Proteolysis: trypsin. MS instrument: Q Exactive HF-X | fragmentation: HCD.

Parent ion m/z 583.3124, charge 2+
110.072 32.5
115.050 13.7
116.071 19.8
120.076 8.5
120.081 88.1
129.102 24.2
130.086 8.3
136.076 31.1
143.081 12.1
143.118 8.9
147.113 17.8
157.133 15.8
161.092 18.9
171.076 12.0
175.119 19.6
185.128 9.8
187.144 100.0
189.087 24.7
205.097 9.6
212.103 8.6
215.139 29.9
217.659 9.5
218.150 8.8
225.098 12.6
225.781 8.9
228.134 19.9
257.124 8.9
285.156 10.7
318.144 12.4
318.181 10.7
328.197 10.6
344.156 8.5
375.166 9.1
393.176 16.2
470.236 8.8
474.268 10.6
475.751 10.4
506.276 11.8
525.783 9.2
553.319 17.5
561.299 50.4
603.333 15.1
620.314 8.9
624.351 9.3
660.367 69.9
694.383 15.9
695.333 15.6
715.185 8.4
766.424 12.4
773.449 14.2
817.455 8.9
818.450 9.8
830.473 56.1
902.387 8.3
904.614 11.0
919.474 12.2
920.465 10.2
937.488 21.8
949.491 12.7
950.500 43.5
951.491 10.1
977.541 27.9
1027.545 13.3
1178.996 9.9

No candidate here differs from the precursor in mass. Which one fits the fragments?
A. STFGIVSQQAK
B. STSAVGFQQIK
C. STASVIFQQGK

A; STFGIVSQQAK.

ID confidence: very high, 99%
Explained peaks:
120.081,immonium F
129.102,y1-H2O
130.086,y1-NH3
147.113,y1
161.092,a2
171.076,b2-H2O
189.087,b2
218.150,y2
318.144,b3-H2O
318.181,internal-FGI
328.197,y3-H2O
344.156,internal-SQQ
375.166,b4-H2O
393.176,b4
474.268,y4
561.299,y5
660.367,y6
773.449,y7
830.473,y8
977.541,y9